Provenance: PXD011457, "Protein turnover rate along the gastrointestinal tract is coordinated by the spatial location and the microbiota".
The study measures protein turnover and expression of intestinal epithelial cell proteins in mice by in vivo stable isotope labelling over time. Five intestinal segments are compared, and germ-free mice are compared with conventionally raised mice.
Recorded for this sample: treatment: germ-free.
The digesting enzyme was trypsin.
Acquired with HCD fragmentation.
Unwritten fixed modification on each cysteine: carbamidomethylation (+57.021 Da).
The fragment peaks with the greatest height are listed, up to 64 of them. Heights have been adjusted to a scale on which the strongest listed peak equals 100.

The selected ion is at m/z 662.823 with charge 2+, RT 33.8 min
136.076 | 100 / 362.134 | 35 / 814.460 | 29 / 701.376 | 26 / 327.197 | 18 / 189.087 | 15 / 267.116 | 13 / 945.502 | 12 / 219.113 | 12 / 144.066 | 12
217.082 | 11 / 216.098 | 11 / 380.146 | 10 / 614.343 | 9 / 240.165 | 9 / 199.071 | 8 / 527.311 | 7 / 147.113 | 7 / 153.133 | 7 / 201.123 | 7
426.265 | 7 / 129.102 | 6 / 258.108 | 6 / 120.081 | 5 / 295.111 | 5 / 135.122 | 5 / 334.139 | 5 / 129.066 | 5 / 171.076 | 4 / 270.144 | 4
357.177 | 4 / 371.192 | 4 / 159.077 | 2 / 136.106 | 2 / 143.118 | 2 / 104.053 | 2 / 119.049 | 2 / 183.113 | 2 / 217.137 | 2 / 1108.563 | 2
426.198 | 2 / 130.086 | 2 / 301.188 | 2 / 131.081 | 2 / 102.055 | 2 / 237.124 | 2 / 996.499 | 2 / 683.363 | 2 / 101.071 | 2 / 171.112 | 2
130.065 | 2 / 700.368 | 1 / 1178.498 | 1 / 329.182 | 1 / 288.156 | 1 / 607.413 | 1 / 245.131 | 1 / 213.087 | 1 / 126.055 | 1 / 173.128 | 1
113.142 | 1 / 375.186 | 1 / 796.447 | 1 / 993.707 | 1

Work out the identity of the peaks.
104.053  imm(M)
135.122  y1-H2O
136.076  imm(Y)
136.106  y1-NH3
153.133  y1
173.128  int. LS-CO
183.113  int. LS-H2O
189.087  a2
199.071  b2-H2O
201.123  int. LS
217.082  b2
217.137  int. ML-CO
240.165  y2
245.131  int. ML
267.116  int. YM-CO
270.144  int. LSS-H2O
288.156  int. LSS
295.111  int. YM
327.197  y3
362.134  b3-H2O
375.186  int. SSTV
380.146  b3
426.265  y4
527.311  y5
614.343  y6
683.363  y7-H2O
701.376  y7
796.447  y8-H2O
814.460  y8
945.502  y9
1108.563  y10

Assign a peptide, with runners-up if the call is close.
1) DTYMLSSTVSSK(+6), confident, 99%

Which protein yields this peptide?
Phosphopentomutase (Pgm2, Q7TSV4), residues 379 to 390.

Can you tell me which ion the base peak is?
The signal at m/z 136.076 corresponds to imm(Y), namely the immonium ion of tyrosine.

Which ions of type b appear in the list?
b2 and b3.